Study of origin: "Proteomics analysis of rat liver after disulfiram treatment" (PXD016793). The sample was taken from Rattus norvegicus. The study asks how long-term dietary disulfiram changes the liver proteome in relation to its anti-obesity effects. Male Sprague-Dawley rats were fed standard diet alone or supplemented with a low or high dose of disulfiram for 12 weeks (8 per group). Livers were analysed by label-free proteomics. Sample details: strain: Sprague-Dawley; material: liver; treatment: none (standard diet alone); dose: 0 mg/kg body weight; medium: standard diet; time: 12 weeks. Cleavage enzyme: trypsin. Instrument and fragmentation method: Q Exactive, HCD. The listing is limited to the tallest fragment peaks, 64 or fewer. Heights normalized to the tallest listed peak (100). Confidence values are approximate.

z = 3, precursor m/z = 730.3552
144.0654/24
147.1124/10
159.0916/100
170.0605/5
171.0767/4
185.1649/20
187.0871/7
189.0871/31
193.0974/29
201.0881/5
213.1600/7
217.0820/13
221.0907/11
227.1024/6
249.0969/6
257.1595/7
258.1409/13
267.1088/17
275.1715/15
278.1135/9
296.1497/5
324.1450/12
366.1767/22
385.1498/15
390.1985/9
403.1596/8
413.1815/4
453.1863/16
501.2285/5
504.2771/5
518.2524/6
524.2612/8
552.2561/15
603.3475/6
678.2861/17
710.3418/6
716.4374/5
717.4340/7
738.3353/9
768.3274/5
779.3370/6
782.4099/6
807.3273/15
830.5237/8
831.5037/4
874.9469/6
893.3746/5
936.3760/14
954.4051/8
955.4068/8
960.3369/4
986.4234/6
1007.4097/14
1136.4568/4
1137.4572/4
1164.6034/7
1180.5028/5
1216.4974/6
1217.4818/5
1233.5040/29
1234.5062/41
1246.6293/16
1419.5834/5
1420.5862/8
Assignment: GYGYGQGAGTLSMDKGESLGIK
ID confidence: highly likely
Other contenders: none found
PTMs: none | Precursor mass error: -1.5 ppm | Protein's organism: Rattus norvegicus | Order not shown by the fragments: G1-Y2, G5-Q6, G7-L11, S12-D14, K15-I21
Peak identities:
144.0654/24 [none]
147.1124/10 [y1]
159.0916/100 [none]
170.0605/5 [none]
171.0767/4 [none]
185.1649/20 [none]
187.0871/7 [none]
189.0871/31 [none]
193.0974/29 [a2]
201.0881/5 [none]
213.1600/7 [none]
217.0820/13 [none]
221.0907/11 [b2]
227.1024/6 [none]
249.0969/6 [none]
257.1595/7 [none]
258.1409/13 [none]
267.1088/17 [none]
275.1715/15 [none]
278.1135/9 [b3]
296.1497/5 [none]
324.1450/12 [none]
366.1767/22 [none]
385.1498/15 [none]
390.1985/9 [none]
403.1596/8 [none]
413.1815/4 [none]
453.1863/16 [none]
501.2285/5 [none]
504.2771/5 [none]
518.2524/6 [none]
524.2612/8 [none]
552.2561/15 [none]
603.3475/6 [none]
678.2861/17 [none]
710.3418/6 [none]
716.4374/5 [none]
717.4340/7 [none]
738.3353/9 [none]
768.3274/5 [none]
779.3370/6 [none]
782.4099/6 [y16²⁺]
807.3273/15 [none]
830.5237/8 [none]
831.5037/4 [y8]
874.9469/6 [y18²⁺]
893.3746/5 [none]
936.3760/14 [none]
954.4051/8 [none]
955.4068/8 [none]
960.3369/4 [none]
986.4234/6 [none]
1007.4097/14 [none]
1136.4568/4 [none]
1137.4572/4 [none]
1164.6034/7 [y11]
1180.5028/5 [none]
1216.4974/6 [none]
1217.4818/5 [none]
1233.5040/29 [none]
1234.5062/41 [none]
1246.6293/16 [none]
1419.5834/5 [none]
1420.5862/8 [none]